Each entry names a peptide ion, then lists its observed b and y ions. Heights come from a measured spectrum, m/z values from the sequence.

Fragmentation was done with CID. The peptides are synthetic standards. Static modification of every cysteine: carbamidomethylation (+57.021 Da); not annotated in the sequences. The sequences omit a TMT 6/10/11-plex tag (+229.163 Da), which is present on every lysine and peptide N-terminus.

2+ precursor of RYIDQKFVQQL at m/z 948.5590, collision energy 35
- 386.27|30 = b1
- 549.33|10 = b2
- 617.85|20 = y8^2
- 631.88|50 = b6^2
- 634.36|30 = y5
- 662.42|40 = b3
- 705.42|150 = b7^2
- 754.95|100 = b8^2
- 755.93|50 = y10^2
- 777.45|1000 = b4
- 818.98|220 = b9^2
- 883.01|420 = b10^2
- 905.50|30 = b5
- 991.61|30 = y6
- 1119.67|670 = y7
- 1234.70|40 = y8
- 1262.76|10 = b6
- 1409.83|10 = b7
- 1508.90|30 = b8
- 1510.85|30 = y10
- 1636.96|10 = b9

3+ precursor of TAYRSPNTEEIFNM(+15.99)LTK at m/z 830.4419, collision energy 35
- 376.28|400 = y1
- 477.32|600 = y2
- 590.41|400 = y3
- 625.32|400 = b9^2
- 689.84|1000 = b10^2
- 737.44|200 = y4
- 746.39|400 = b11^2
- 792.91|100 = y11^2
- 819.92|400 = b12^2
- 851.49|200 = y5
- 876.94|800 = b13^2
- 950.46|400 = b14^2
- 998.55|200 = y6
- 1007.00|300 = b15^2
- 1057.52|200 = b16^2
- 1378.68|100 = b10
- 1491.76|100 = b11

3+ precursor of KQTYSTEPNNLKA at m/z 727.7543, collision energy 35
- 280.70|10 = y3^2
- 294.22|10 = b1^2
- 358.25|30 = b2^2
- 394.75|40 = y5^2
- 408.77|110 = b3^2
- 443.27|190 = y6^2
- 447.31|210 = y2
- 490.30|100 = b4^2
- 533.82|220 = b5^2
- 560.40|100 = y3
- 584.34|280 = b6^2
- 587.43|40 = b1
- 648.86|1000 = b7^2
- 674.44|120 = y4
- 683.36|30 = y10^2
- 697.39|40 = b8^2
- 715.49|70 = b2
- 754.41|70 = b9^2
- 788.48|90 = y5
- 797.92|50 = y12^2
- 811.43|190 = b10^2
- 816.53|20 = b3
- 867.97|100 = b11^2
- 885.54|900 = y6
- 979.60|50 = b4
- 1014.58|310 = y7
- 1066.63|40 = b5
- 1115.63|40 = y8
- 1167.68|40 = b6
- 1202.66|60 = y9
- 1296.72|210 = b7
- 1365.72|10 = y10

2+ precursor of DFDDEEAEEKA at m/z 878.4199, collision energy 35
- 345.20|160 = b1
- 447.31|240 = y2
- 453.24|10 = y6^2
- 492.27|160 = b2
- 576.36|270 = y3
- 607.29|850 = b3
- 632.79|10 = y9^2
- 705.40|210 = y4
- 706.32|80 = y10^2
- 722.32|1000 = b4
- 776.44|760 = y5
- 833.90|980 = b10^2
- 851.36|830 = b5
- 905.48|170 = y6
- 980.40|350 = b6
- 1034.52|770 = y7
- 1051.44|140 = b7
- 1149.55|830 = y8
- 1180.48|360 = b8
- 1264.57|130 = y9
- 1309.53|230 = b9
- 1411.64|170 = y10